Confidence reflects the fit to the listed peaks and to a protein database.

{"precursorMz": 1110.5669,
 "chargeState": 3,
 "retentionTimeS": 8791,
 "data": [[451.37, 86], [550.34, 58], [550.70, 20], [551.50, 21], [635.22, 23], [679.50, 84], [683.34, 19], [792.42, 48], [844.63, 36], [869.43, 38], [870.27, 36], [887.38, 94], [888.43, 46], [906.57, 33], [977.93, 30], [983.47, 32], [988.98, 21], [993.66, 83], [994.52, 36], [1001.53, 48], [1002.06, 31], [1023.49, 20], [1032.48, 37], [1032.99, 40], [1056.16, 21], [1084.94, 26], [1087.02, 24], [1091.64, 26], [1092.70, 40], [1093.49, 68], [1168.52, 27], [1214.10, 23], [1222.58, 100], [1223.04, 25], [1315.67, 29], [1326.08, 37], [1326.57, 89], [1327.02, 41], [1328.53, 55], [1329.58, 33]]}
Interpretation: LSQSGEVGEPAGTDPGLDDLDVALSNLEVK[+304.2071]
Probability: 90%
Modifications: a TMTpro tag on K30
Molecular formula: C136[13C]7H234N34[15N]2O54
Theoretical neutral mass: 3328.6847 Da
Precursor mass error: -1.7 ppm
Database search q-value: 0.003
Organism: Homo sapiens
Order not shown by the fragments: L1-V7, G8-E9, P10-D14, P15-L24
Explained peaks: 451.37 (y1), 550.34 (y2), 679.50 (y3), 792.42 (y4), 906.57 (y5), 993.66 (y6), 1001.53 (y16^2), 1222.58 (y21^2), 1315.67 (y23^2), 887.38 (b9), 1328.53 (b14), 1326.57 (b27^2), 683.34 (b7-H2O), 869.43 (b9-H2O), 888.43 (b9+i), 994.52 (y6+i), 1329.58 (b14+i)

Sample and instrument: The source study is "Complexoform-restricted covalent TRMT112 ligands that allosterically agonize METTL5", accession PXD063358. Organism: Homo sapiens. The sample: strain: Ramos; material: cells; extract: streptavidin enrichment of probe-labelled proteins (protein-directed ABPP); method: TMT multiplex, MS3, Orbitrap; multiplexed conditions: DMSO or competitors FWG-1A, FWG-1B, FWG-2A, FWG-2B (50 µM, 3 h) followed by alkyne probes FWG-3A, FWG-3B, FWG-4A, FWG-4B (10 µM, 1 h); fraction: 04. Proteins were proteolysed with trypsin. Fragmentation method: CID. The fragment scans are low resolution (about ±0.5 m/z).